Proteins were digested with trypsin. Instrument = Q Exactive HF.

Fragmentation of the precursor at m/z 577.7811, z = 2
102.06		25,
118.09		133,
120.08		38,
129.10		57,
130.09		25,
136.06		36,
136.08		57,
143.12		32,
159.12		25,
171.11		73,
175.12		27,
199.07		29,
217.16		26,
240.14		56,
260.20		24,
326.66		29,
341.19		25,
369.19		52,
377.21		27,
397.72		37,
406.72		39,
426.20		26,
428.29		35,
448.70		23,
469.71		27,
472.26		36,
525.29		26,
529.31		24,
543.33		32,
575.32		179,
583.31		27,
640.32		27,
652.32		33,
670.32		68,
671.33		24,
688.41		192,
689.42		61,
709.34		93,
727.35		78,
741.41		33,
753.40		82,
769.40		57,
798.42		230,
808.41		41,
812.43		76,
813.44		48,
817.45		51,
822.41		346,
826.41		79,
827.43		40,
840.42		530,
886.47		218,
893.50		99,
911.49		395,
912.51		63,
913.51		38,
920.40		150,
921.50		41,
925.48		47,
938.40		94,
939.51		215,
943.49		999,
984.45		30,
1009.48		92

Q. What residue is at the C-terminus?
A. Valine, i.e. V.

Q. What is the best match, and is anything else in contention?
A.
1. LGS[Phospho]EIRDSVV | firm, 99%

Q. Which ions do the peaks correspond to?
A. 118.09 (y1 +V); 217.16 (y2 +V); 575.32 (y5 +RDS); 688.41 (y6 +I); 817.45 (y7 +E); 984.45 (y8 +S[Phospho]); 171.11 (b2 +LG); 426.20 (b7 2+); 938.40 (b8 +S); 469.71 (b8 2+); 886.47 (y8-H3PO4); 943.49 (y9-H3PO4); 472.26 (y9-H3PO4 2+); 240.14 (b3-H3PO4); 369.19 (b4-H3PO4); 753.40 (b7-H3PO4); 377.21 (b7-H3PO4 2+); 840.42 (b8-H3PO4); 920.40 (b8-H2O); 939.51 (b9-H3PO4); 143.12 (a2); 102.06 (Imm-E)

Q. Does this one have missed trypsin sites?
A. 1 left uncut: after R6.

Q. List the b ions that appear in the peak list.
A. b2, b7 and b8.

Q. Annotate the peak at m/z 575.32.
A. The annotation at m/z 575.32 is y5, which stands for the last 5 residues (RDSVV), charge 1+.

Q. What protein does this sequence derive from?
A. Semaphorin-4B (Sema4b, Q62179), residues 814 to 823.